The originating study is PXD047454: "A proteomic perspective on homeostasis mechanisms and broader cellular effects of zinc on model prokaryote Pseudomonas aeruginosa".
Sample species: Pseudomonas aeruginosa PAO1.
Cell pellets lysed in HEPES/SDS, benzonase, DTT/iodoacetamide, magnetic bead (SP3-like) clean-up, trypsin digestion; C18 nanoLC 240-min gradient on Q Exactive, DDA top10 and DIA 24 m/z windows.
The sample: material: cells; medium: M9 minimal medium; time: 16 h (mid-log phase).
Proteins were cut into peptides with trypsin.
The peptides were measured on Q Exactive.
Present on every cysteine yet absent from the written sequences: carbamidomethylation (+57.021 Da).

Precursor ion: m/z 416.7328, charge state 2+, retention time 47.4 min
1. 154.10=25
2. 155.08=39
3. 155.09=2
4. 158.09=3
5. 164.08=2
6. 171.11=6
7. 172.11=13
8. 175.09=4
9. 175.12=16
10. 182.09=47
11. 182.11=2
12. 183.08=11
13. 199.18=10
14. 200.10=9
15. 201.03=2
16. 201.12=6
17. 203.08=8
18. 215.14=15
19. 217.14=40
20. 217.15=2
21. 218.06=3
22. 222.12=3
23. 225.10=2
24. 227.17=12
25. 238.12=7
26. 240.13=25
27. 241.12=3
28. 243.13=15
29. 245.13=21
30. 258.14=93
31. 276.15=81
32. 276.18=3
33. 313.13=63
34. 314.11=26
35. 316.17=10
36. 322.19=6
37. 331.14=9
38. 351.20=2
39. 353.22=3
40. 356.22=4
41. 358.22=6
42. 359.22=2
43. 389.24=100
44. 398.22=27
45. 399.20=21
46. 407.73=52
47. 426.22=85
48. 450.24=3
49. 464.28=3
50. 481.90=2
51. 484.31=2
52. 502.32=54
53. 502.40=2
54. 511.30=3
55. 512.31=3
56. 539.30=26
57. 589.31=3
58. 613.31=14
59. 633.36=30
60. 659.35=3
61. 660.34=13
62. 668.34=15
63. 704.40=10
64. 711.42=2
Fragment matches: 389.24 is y_3 | 258.14 is y_2-H2O | 426.22 is b_4-H2O | 276.15 is y_2 | 313.13 is b_3-H2O | 502.32 is y_4 | 407.73 is precursor-H2O(2+) | 182.09 is b_2-H2O | 217.14 is MI-CO internal | 633.36 is y_5 | 314.11 is b_3-NH3 | 539.30 is b_5-H2O | 245.13 is MI internal | 215.14 is IE-CO internal | 668.34 is b_6-H2O | 243.13 is IE internal | 172.11 is a_2 | 227.17 is II internal | 183.08 is b_2-NH3 | 316.17 is AMI internal | 704.40 is y_6 | 199.18 is II-CO internal | 200.10 is b_2 | 331.14 is b_3 | 203.08 is AM internal | 358.22 is MII internal | 175.09 is AM-CO internal | 356.22 is IIE internal | 484.31 is y_4-H2O
Top candidate: QAMIIEK
Reliability: very strong
Lower-ranked matches: n/a
Error: -1.7 ppm
Backbone bonds with an ion: 5 of 6
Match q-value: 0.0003
Source protein: Phosphoenolpyruvate synthase (ppsA, Q02KR1)
Species: Pseudomonas aeruginosa